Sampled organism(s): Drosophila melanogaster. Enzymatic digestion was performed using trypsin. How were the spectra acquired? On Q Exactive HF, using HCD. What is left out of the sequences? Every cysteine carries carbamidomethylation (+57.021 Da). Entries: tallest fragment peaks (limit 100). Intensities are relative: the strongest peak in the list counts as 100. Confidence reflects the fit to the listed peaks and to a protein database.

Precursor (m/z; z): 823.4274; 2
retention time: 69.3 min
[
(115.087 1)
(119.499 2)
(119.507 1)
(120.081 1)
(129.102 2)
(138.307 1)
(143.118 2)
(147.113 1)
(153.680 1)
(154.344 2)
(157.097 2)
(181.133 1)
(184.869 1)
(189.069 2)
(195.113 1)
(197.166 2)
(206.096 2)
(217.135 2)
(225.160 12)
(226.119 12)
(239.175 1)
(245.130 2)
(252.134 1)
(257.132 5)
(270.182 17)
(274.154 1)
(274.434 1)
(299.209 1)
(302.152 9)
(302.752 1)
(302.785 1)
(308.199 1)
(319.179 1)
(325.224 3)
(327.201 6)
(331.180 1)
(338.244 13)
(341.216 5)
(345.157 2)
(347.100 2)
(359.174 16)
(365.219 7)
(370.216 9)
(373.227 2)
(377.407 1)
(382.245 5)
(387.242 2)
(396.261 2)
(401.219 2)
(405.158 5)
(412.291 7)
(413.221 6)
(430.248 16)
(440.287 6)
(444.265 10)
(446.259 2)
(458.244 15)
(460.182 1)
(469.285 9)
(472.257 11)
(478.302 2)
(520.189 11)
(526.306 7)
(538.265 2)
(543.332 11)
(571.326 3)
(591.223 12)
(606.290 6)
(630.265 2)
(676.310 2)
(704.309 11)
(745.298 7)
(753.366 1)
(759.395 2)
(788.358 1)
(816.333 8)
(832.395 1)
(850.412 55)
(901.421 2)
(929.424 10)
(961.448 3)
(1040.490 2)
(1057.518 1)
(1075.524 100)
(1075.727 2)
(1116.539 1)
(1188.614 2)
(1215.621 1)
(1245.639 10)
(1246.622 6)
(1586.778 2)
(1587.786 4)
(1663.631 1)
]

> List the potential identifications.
{"VGLMGIPQPFCDAIK": 0.99}

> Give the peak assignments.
{"147.113": "y1", "446.259": "y4", "606.290": "y5", "753.366": "y6", "850.412": "y7", "1075.524": "y9", "538.265": "y9^2", "1188.614": "y10", "1245.639": "y11", "157.097": "b2", "270.182": "b3", "401.219": "b4", "458.244": "b5", "571.326": "b6", "832.395": "y7-H2O", "961.448": "y8-NH3", "1057.518": "y9-H2O", "129.102": "a2", "373.227": "a4", "430.248": "a5", "543.332": "a6", "189.069": "int. MG", "217.135": "int. LM-CO", "226.119": "int. PQ", "245.130": "int. LM", "302.152": "int. GLM", "347.100": "int. CDA", "359.174": "int. GLMG", "405.158": "int. PFC", "460.182": "int. CDAI", "520.189": "int. PFCD", "591.223": "int. PFCDA", "704.309": "int. PFCDAI", "745.298": "int. PQPFCD", "120.081": "F immonium"}

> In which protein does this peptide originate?
NADH-ubiquinone oxidoreductase chain 1 (mt:ND1, P18929), residues 44 to 58 (shared; other genes: 2).

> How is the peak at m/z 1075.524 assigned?
The m/z 1075.524 peak is y9, meaning the last 9 residues (PQPFCDAIK), charge 1+.

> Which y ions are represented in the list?
y1, y4, y5, y6, y7, y9, y10 and y11.